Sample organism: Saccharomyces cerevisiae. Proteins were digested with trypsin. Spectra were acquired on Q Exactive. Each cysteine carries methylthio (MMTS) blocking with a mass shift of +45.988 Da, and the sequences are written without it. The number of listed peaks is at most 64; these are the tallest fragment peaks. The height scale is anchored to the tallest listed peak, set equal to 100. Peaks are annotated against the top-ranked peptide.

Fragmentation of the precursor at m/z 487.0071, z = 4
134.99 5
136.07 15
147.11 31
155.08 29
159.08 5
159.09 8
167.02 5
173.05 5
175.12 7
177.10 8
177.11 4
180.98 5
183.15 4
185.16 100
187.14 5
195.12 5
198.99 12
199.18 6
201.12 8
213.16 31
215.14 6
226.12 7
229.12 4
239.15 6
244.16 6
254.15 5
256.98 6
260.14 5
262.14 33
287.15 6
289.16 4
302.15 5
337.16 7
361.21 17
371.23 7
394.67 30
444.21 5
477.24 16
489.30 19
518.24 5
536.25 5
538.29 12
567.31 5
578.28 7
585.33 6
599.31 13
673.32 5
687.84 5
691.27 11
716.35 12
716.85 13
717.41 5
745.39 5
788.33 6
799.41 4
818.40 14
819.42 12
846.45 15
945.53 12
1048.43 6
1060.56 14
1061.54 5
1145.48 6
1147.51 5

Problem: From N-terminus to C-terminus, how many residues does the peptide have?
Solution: Residues: 17.

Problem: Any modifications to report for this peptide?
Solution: None to report.

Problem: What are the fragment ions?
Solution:
  147.11 y1
  262.14 y2
  361.21 y3
  489.30 y4
  717.41 y6
  846.45 y7
  945.53 y8
  1060.56 y9
  599.31 y10²⁺
  716.35 y12²⁺
  818.40 y14²⁺
  578.28 y15³⁺
  213.16 b2
  185.16 a2
  155.08 int. PG
  201.12 int. VE-CO
  229.12 int. VE
  302.15 int. PGF
  536.25 int. PGFSF
  716.85 y12²⁺ isotope

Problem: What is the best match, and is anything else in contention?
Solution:
1. VLPGFSFHDVEEVKVDK 99%

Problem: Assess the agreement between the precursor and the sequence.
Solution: m/z calculated: 487.0071. Resulting error: 0.0 ppm.